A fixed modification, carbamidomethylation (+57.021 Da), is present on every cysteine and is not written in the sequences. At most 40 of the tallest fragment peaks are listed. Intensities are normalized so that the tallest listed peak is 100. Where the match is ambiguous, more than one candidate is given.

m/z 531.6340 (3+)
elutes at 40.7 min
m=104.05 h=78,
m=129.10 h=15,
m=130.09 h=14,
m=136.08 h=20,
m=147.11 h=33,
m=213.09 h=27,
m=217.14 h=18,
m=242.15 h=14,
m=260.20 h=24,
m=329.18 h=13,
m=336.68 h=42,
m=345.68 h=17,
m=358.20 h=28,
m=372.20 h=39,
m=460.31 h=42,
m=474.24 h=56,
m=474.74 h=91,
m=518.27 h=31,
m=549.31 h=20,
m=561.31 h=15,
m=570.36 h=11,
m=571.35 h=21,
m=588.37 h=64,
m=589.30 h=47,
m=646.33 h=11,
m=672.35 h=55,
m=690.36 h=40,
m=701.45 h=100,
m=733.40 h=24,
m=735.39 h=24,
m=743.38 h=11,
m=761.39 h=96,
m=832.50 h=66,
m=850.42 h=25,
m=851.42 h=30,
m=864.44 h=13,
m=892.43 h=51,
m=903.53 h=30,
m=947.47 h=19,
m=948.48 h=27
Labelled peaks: 147.11 y1; 260.20 y2; 460.31 y4; 588.37 y5; 701.45 y6; 832.50 y7; 903.53 y8; 518.27 b4; 589.30 b5; 690.36 b6; 345.68 b6 2+; 761.39 b7; 892.43 b8; 129.10 y1-H2O; 130.09 y1-NH3; 570.36 y5-H2O; 571.35 y5-NH3; 672.35 b6-H2O; 336.68 b6-H2O 2+; 743.38 b7-H2O; 372.20 b7-H2O 2+; 561.31 a5; 733.40 a7; 864.44 a8; 242.15 int(LQ); 329.18 int(LQS); 104.05 imm(M); 136.08 imm(Y)
Candidate: RPTYATAMLQSLLK
ID confidence: 99%
Mods: none
Monoisotopic mass: 1591.8756 Da
Matched intensity: 73%
Protein's organism: Homo sapiens
Precursor neutral mass: 1591.880 Da

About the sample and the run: Sample organism: Homo sapiens. Sample conditions: strain: HUVEC; material: endothelial cell lysate immunoprecipitate; method: nanoLC-MS/MS Q Exactive, label-free DDA. Fragmentation | HCD.